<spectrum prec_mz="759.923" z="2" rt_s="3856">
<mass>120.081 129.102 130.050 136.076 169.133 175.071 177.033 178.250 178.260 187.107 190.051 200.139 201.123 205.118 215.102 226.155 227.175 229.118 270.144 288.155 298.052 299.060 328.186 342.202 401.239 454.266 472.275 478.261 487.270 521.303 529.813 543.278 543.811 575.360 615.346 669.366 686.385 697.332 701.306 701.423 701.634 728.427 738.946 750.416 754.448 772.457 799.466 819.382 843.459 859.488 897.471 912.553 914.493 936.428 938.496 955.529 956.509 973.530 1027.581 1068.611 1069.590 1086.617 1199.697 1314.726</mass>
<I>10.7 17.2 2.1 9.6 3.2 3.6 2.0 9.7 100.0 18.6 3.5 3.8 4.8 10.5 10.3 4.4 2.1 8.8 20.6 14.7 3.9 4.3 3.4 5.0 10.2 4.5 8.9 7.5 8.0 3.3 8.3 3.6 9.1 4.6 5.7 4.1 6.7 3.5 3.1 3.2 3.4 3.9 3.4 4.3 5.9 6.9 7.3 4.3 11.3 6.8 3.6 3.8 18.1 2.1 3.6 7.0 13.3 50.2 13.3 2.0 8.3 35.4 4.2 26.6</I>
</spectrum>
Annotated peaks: 205.118 y2 +VS | 175.071 b2 +SS | 288.155 b3 +I | 401.239 b4 +L | 472.275 b5 +A | 701.423 b7 +KT | 772.457 b8 +A | 859.488 b9 +S | 973.530 b10 +N | 487.270 b10(2+) | 1086.617 b11 +I | 543.811 b11(2+) | 1199.697 b12 +I | 1314.726 b13 +D | 187.107 y2-18 | 270.144 b3-18 | 454.266 b5-18 | 754.448 b8-18 | 955.529 b10-18 | 956.509 b10-17 | 478.261 b10-18(2+) | 1068.611 b11-18 | 1069.590 b11-17 | 200.139 AK internal | 201.123 SI internal | 215.102 DV internal | 227.175 IL internal | 229.118 ID internal | 328.186 IDV internal | 342.202 IID internal
Assignment: SSILAKTASNIIDVS
Confidence: secure
Modified residues: none
Molecular formula: C65H115N17O24
Explained intensity: 52%
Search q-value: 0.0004
Protein match: Ragulator complex protein LAMTOR1 (LAMTOR1, Q6IAA8)
Protein's organism: Homo sapiens
Measured neutral mass: 1517.831 Da

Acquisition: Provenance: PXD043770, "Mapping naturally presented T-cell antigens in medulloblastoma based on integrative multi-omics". Sample organism: Homo sapiens. Tissue lysed in CHAPS buffer; HLA-I (W6/32) and HLA-II (Tü39/L243) immunoaffinity purification, TFA elution, ultrafiltration; some ZipTip C18 desalted, others direct injection; label-free DDA on Orbitrap Fusion Lumos. Conditions of this sample: material: brain tumor tissue; clinical group: medulloblastoma; extract: HLA class II immunoprecipitation (Tü39 and L243). Protease treatment was omitted before the peptides were measured. Instrument used: Orbitrap Fusion Lumos. Fragmentation used: HCD.